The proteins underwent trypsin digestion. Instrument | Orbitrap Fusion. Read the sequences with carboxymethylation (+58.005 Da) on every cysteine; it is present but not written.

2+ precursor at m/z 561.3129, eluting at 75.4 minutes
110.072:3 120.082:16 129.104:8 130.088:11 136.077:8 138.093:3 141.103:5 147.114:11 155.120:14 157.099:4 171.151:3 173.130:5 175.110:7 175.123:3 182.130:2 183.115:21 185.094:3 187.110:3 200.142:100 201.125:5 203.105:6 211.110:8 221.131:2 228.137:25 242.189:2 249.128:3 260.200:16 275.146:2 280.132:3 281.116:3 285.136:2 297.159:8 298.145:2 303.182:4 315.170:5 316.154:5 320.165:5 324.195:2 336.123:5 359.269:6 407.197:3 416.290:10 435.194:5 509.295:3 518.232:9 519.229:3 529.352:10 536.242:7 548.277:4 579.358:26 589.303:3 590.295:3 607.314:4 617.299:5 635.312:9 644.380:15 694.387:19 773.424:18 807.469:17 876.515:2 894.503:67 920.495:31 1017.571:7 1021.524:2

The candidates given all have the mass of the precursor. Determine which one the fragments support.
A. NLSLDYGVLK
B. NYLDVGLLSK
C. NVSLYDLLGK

A, which is NLSLDYGVLK. The counts of b and y ions that match are 10 for A, 1 for B and 1 for C.

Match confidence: 99%
Annotated peaks: y1 (147.114), y2 (260.200), y3 (359.269), y4 (416.290), y5 (579.358), y6 (694.387), y7 (807.469), y8 (894.503), b2 (228.137), b3 (315.170), y1-18 (129.104), y1-17 (130.088), y2-18 (242.189), b2-17 (211.110), b3-18 (297.159), b3-17 (298.145), a2 (200.142), internal GV (157.099), internal LS-28 (173.130), internal LS-18 (183.115), internal LS (201.125), internal SLD (316.154), internal YGV (320.165), internal DYG (336.123), internal DYGV (435.194), Imm-Y (136.077)